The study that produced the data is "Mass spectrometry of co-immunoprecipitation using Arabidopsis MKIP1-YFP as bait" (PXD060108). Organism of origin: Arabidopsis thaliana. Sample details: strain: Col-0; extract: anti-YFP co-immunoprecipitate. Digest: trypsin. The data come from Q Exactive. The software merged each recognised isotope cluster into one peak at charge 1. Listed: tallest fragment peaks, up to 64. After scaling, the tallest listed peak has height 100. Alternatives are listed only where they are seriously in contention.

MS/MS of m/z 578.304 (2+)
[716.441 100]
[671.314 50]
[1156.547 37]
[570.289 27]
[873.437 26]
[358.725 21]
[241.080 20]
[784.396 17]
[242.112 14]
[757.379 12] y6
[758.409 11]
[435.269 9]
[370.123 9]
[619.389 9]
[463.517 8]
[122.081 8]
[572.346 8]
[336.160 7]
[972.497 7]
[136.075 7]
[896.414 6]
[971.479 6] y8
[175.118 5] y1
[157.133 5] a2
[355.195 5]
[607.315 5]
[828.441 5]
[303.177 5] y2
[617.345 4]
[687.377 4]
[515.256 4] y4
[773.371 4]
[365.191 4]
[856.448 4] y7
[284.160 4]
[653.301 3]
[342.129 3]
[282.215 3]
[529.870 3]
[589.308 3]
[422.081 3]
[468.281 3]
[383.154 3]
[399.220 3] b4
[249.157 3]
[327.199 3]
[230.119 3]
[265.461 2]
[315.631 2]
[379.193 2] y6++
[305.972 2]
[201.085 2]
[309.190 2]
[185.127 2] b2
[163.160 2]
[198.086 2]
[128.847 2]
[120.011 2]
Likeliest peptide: ALDVIEPDQR (high)
Chemical formula: C49H82N14O18
Calculated mass: 1154.5932 Da
Residues whose order the peaks leave open: A1-L2, I5-E6, P7-D8